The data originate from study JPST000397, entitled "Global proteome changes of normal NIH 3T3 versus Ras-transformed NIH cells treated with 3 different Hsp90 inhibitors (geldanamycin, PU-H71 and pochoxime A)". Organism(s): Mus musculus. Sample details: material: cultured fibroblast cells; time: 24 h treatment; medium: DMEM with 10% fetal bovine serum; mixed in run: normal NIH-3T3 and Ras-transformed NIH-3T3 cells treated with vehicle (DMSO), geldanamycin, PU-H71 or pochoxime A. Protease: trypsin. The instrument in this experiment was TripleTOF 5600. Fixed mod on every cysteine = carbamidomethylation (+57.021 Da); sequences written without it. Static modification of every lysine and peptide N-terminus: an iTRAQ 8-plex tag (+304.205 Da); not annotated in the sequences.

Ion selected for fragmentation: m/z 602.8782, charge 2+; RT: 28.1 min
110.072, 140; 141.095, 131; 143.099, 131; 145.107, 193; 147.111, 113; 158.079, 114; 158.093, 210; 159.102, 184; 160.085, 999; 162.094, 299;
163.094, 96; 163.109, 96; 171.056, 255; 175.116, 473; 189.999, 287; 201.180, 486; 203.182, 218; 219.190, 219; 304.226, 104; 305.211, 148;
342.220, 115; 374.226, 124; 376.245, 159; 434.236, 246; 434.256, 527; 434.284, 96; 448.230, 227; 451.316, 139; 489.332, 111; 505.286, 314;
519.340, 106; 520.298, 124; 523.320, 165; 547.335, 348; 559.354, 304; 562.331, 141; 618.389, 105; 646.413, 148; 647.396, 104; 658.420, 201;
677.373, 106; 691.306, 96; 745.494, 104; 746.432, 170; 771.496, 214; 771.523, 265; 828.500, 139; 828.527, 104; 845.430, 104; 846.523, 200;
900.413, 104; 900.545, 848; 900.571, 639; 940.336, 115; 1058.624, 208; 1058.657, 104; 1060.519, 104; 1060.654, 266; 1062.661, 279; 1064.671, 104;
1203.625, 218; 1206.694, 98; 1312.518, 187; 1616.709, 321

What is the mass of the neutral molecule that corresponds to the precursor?
Evaluating 2 × (m/z − 1.00728) gives 1203.742 Da.

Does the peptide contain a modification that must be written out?
Nope.

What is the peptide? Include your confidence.
ELVVTIAR
Match confidence: 99%
Lower-ranked matches: none

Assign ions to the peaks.
175.12 is y1, 559.35 is y5, 658.42 is y6, 771.50 is y7, 434.26 is b1, 547.34 is b2, 646.41 is b3, 846.52 is b5, 158.09 is y1-NH3, 342.22 is y3-NH3, 828.53 is b5-H2O, 519.34 is a2, 305.21 is intact tag

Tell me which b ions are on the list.
b1, b2, b3 and b5.

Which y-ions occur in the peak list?
y1, y5, y6 and y7.

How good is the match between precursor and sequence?
By calculation the m/z is 602.8820, which means an error of -6.2 ppm.

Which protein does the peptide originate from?
PIH1 domain-containing protein 1 (Pih1d1, Q9CQJ2), residues 140 to 147.